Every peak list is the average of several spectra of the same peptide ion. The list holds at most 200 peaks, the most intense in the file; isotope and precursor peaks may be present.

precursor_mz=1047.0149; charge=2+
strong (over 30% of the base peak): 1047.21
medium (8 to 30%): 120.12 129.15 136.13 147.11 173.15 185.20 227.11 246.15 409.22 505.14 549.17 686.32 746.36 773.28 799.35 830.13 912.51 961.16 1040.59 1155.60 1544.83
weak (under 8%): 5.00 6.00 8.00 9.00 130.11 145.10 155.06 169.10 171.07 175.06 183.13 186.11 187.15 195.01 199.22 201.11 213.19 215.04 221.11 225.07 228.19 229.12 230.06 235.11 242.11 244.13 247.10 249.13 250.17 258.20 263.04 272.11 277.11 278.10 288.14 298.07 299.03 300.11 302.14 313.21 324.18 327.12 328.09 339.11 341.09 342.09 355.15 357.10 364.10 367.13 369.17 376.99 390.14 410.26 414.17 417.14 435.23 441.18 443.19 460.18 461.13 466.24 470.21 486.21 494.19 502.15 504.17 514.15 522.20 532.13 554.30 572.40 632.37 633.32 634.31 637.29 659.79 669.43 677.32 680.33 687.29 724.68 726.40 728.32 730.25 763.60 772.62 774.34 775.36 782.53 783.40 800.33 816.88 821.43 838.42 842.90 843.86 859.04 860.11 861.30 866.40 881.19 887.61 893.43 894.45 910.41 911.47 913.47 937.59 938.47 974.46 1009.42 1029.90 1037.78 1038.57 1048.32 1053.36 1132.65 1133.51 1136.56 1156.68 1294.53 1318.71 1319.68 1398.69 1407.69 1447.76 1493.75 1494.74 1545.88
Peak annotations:
- 147.11: y1 +K
- 246.15: y2 +V
- 409.22: y3 +Y
- 572.40: y4 +Y
- 686.32: y5 +N
- 799.35: y6 +I
- 912.51: y7 +L
- 1040.59: y8 +K
- 1155.60: y9 +D
- 1318.71: y10 +Y
- 659.79: y10²⁺
- 1447.76: y11 +E
- 1544.83: y12 +P
- 773.28: y12²⁺
- 830.13: y13²⁺ +N
- 887.61: y14²⁺ +D
- 961.16: y15²⁺ +F
- 173.15: b2 +AT
- 435.23: b4 +FD
- 549.17: b5 +N
- 775.36: b7 +PE
- 1053.36: b9 +YD
- 1294.53: b11 +KL
- 1407.69: b12 +I
- 129.15: y1-H2O
- 554.30: y4-H2O
- 155.06: b2-H2O
- 302.14: b3-H2O
- 417.14: b4-H2O
- 532.13: b5-NH3
- 145.10: a2
- 120.12: immonium F
- 136.13: immonium Y
- 687.29: y5 iso1
- 800.33: y6 iso1
- 913.47: y7 iso1
- 1156.68: y9 iso1
- 1319.68: y10 iso1
- 1545.88: y12 iso1
Leading candidate: ATFDNPEYDKLINYYVK
Certainty: almost certain
PTMs: none
Chemical formula: C98H141N21O30
Calculated mass: 2092.0153 Da
Bonds covered: 15 of 16

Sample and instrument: Sampled organism(s): Zea mays. Peptide fragmentation: HCD. The fragment scans are low resolution (about ±0.5 m/z).